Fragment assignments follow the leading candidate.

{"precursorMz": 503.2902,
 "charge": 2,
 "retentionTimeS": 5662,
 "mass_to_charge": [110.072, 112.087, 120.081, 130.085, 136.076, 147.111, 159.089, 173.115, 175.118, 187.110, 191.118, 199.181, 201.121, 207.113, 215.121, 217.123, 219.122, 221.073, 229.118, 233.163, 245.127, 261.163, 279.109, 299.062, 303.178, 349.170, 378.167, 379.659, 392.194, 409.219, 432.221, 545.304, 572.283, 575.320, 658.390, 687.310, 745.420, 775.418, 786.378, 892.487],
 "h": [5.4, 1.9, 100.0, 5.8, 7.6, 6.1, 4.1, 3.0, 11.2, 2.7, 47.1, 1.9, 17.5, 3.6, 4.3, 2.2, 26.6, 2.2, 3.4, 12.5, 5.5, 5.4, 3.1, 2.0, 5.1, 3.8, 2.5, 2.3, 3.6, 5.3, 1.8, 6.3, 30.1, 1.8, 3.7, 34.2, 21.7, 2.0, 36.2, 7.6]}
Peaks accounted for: y1 +R 175.118, y2 +Q 303.178, y3 +E 432.221, y4 +L 545.304, y5 +I 658.390, y6 +S 745.420, y7 +F 892.487, b2 +IF 261.163, a2 233.163, R-17 immonium 112.087, F immonium 120.081
Sequence: IFSILEQR 99%
Mods: none
Calculated mass: 1004.5655 Da
Explained intensity: 39%
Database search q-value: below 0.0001
Measured neutral mass: 1004.566 Da
Residues the ladder does not order: none

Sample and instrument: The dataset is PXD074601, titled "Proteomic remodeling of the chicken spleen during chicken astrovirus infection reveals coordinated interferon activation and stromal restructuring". The sample comes from Gallus gallus. Sample details: strain: specific-pathogen-free White Leghorn; material: spleen; time: 4 days post-infection. The proteins underwent trypsin digestion. The measurements were made on Q Exactive.